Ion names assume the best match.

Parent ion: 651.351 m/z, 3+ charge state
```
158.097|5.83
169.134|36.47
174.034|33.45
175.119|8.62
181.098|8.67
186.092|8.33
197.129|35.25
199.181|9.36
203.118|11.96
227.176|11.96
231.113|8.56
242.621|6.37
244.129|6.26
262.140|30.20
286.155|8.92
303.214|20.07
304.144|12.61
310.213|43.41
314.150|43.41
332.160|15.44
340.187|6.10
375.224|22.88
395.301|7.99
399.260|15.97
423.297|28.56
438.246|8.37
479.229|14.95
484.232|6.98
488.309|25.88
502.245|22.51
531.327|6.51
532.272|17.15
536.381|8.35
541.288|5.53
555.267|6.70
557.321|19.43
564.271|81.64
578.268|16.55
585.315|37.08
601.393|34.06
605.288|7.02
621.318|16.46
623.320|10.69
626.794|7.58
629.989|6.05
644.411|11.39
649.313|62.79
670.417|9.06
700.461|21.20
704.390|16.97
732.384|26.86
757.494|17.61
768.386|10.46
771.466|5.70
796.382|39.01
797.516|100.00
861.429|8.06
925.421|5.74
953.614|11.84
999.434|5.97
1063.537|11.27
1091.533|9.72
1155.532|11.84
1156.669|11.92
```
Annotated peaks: y2 +DK 262.140; y3 +L 375.224; y4 +L 488.309; y5 +L 601.393; y6 +V 700.461; y7 +P 797.516; y7++ 399.260; y10 +ET[-18.0106]F 1156.669; b2 +RM[+15.9949] 304.144; b4 +PT 502.245; b5 +F 649.313; b6 +F 796.382; b7 +E 925.421; b9 +T[-18.0106]F 1155.532; b9++ 578.268; b10++ +P 626.794; y2-H2O 244.129; b4-CH4SO 438.246; b4-H2O 484.232; b4-H2O++ 242.621; b5-CH4SO 585.315; b6-CH4SO 732.384; b7-CH4SO 861.429; b9-CH4SO 1091.533; a5 621.318; a6 768.386; int PVL 310.213; int PVLL 423.297; int PVLLL 536.381
Match: RM[+15.9949]PTFFET[-18.0106]FPVLLLDK 0.70; alternatively RM[+15.9949]PTFFE[-18.0106]TFPVLLLDK 0.15
The peaks do not settle the modification site.
Species: Chlamydomonas reinhardtii | Measured neutral mass: 1951.031 Da

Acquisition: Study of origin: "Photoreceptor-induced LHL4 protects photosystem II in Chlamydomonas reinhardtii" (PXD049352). The origin of the sample is Chlamydomonas reinhardtii. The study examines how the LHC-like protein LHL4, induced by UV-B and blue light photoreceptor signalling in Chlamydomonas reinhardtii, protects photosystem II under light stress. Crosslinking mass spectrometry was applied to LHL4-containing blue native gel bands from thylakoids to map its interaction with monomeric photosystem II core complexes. Proteins were subjected to digestion with trypsin. Instrument of acquisition: Orbitrap Exploris 480.